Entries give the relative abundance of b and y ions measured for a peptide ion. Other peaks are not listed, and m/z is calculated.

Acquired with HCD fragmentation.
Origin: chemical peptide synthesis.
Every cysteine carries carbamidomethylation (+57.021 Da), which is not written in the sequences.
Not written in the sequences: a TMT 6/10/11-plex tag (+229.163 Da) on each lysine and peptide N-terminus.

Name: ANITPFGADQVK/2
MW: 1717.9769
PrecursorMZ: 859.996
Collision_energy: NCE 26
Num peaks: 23
301.21 22 b1
376.28 43 y1
415.25 23 b2
475.34 10 y2
528.33 47 b3
545.81 5 y8(2+)
596.33 3 y9(2+)
603.40 66 y3
629.38 100 b4
718.43 9 y4
789.47 5 y5
846.49 14 y6
873.50 8 b6
930.52 4 b7
993.56 4 y7
1001.56 6 b8
1090.61 80 y8
1116.59 41 b9
1191.66 28 y9
1244.65 6 b10
1304.74 5 y10
1343.72 12 b11
1418.78 10 y11

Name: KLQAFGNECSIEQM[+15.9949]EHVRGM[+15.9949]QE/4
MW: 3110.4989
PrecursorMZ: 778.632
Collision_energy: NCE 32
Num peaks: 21
148.06 11 y1
276.12 11 y2
414.79 16 b3(2+)
436.71 21 y7(2+)
450.31 16 b4(2+)
523.84 21 b5(2+)
552.35 5 b6(2+)
609.37 32 b7(2+)
636.28 21 y5
673.90 47 b8(2+)
703.30 11 y11(2+)
753.91 47 b9(2+)
793.06 16 b16(3+)
797.43 100 b10(2+)
853.97 37 b11(2+)
872.40 16 y7
878.12 16 b18(3+)
918.49 42 b12(2+)
982.52 16 b13(2+)
1001.45 16 y8
1120.56 11 b15(2+)

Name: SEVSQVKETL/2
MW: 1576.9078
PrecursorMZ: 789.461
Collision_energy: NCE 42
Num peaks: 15
317.20 35 b1
446.24 100 b2
545.31 46 b3
608.87 28 b7(2+)
631.36 4 y9(2+)
632.35 41 b4
673.39 21 b8(2+)
719.45 35 y4
723.91 6 b9(2+)
760.40 72 b5
818.52 18 y5
859.47 41 b6
946.58 8 y6
1033.61 22 y7
1132.68 8 y8

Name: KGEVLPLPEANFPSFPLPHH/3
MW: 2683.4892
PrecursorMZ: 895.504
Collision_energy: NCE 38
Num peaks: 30
156.08 50 y1
293.14 8 y2
294.22 1 b1(2+)
322.73 2 b2(2+)
387.25 93 b3(2+)
390.19 68 y3
436.78 64 b4(2+)
493.33 100 b5(2+)
503.27 3 y4
541.85 49 b6(2+)
587.43 10 b1
598.39 48 b7(2+)
600.33 30 y5
644.45 3 b2
711.44 12 b9(2+)
746.96 7 b10(2+)
747.39 4 y6
773.49 32 b3
803.98 10 b11(2+)
834.43 4 y7
872.56 34 b4
877.52 4 b12(2+)
931.48 22 y8
985.64 45 b5
1078.55 4 y9
1082.70 7 b6
1192.59 2 y10
1195.78 20 b7
1263.63 3 y11
1489.72 5 y13

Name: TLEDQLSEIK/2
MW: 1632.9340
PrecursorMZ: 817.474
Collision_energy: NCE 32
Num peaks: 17
331.22 41 b1
376.28 75 y1
444.30 25 b2
489.36 45 y2
573.34 35 b3
618.40 18 y3
688.37 100 b4
705.43 49 y4
816.43 37 b5
929.51 37 b6
946.58 50 y6
1016.55 15 b7
1061.60 22 y7
1145.59 31 b8
1190.65 16 y8
1258.67 18 b9
1303.73 17 y9

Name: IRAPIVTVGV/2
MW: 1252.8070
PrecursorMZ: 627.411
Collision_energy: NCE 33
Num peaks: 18
118.09 3 y1
175.11 18 y2
274.18 11 y3
343.25 1 b1
375.22 4 y4
390.77 10 b5(2+)
440.30 23 b6(2+)
490.83 100 b7(2+)
499.36 3 b2
540.36 83 b8(2+)
568.87 65 b9(2+)
570.39 3 b3
780.53 5 b5
879.60 14 b6
911.57 1 y9
980.65 17 b7
1079.71 4 b8
1136.74 2 b9

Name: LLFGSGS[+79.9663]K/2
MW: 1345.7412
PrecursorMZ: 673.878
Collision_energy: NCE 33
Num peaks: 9
343.25 100 b1
376.28 64 y1
456.34 71 b2
603.41 37 b3
660.43 11 b4
744.35 5 y5
747.46 12 b5
804.48 7 b6
1004.50 4 y7

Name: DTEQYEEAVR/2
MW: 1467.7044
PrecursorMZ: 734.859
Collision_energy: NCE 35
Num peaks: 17
175.12 100 y1
274.19 8 y2
345.20 24 b1
345.22 36 y3
446.24 16 b2
474.27 36 y4
575.29 36 b3
603.31 8 y5
703.35 68 b4
766.37 12 y6
866.41 32 b5
894.43 16 y7
995.45 32 b6
1023.47 8 y8
1124.52 64 y9
1195.53 20 b8
1294.60 8 b9

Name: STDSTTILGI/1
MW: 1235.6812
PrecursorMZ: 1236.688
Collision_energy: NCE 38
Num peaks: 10
302.21 1 y3
317.20 21 b1
418.25 12 b2
533.28 100 b3
620.31 31 b4
721.36 52 b5
822.40 86 b6
935.49 24 b7
1048.57 11 b8
1105.59 3 b9

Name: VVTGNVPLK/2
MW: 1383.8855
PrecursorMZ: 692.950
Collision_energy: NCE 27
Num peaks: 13
329.24 63 b1
376.28 30 y1
428.31 47 b2
489.36 2 y2
529.35 19 b3
586.41 100 y3
685.48 10 y4
700.42 19 b5
799.49 49 b6
856.55 12 y6
957.59 22 y7
1009.62 7 b8
1056.66 22 y8

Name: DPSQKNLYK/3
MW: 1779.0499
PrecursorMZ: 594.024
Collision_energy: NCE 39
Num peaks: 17
345.20 99 b1
376.28 27 y1
442.25 2 b2
507.80 7 b5(2+)
529.28 4 b3
539.34 25 y2
562.37 6 y5(2+)
564.82 20 b6(2+)
621.37 12 b7(2+)
626.39 6 y6(2+)
652.42 11 y3
657.34 6 b4
669.91 6 y7(2+)
702.90 6 b8(2+)
718.44 100 y8(2+)
766.47 12 y4
1128.64 1 b6

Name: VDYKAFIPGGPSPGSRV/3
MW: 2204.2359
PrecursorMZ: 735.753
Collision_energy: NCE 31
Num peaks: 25
329.24 4 b1
444.27 17 b2
455.74 16 y10(2+)
482.80 6 b4(2+)
512.28 1 y11(2+)
515.29 4 y5
518.32 11 b5(2+)
591.85 64 b6(2+)
648.39 100 b7(2+)
696.92 2 b8(2+)
699.38 4 y7
725.43 5 b9(2+)
753.94 7 b10(2+)
756.40 3 y8
799.96 2 y14(2+)
813.42 6 y9
845.98 6 b12(2+)
881.50 16 y15(2+)
910.47 51 y10
939.01 4 y16(2+)
1023.56 5 y11
1170.63 2 y12
1182.69 2 b6
1241.66 1 y13
1295.78 3 b7